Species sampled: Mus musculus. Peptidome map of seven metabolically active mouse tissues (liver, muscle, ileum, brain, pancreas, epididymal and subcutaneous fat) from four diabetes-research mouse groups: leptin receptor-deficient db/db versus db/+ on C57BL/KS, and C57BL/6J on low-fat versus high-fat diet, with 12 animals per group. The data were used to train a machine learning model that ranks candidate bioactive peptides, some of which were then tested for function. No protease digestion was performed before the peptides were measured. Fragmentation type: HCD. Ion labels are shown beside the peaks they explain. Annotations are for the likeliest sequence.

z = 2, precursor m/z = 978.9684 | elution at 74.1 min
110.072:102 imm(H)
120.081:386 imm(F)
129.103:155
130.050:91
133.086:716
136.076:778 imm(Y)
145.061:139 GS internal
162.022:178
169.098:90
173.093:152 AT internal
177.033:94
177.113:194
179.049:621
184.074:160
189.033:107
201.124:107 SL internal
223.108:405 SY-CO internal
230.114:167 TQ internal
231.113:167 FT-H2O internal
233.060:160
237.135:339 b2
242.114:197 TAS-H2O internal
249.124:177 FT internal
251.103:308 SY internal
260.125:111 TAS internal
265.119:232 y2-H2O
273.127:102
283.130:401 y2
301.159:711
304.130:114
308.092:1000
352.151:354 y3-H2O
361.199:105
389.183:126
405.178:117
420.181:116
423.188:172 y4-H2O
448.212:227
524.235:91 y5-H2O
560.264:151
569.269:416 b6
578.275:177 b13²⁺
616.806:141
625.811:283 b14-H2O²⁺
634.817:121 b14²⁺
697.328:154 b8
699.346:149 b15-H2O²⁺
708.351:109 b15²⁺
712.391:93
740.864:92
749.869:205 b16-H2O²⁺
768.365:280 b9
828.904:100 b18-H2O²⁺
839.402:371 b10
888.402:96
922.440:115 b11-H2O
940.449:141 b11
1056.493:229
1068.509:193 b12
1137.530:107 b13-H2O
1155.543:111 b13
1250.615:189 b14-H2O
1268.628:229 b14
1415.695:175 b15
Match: VHTGSSGAAATQSLFTASYT (confidence 0.99)
Modifications: none
Explained intensity: 58%
Bond coverage: 11 of 19
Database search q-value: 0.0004
Source protein: Fructose-bisphosphate aldolase B (Aldob, Q91Y97)
Precursor neutral mass: 1955.922 Da
Residues whose order the peaks leave open: V1-H2, T3-S6, G7-A8, T16-S18, Y19-T20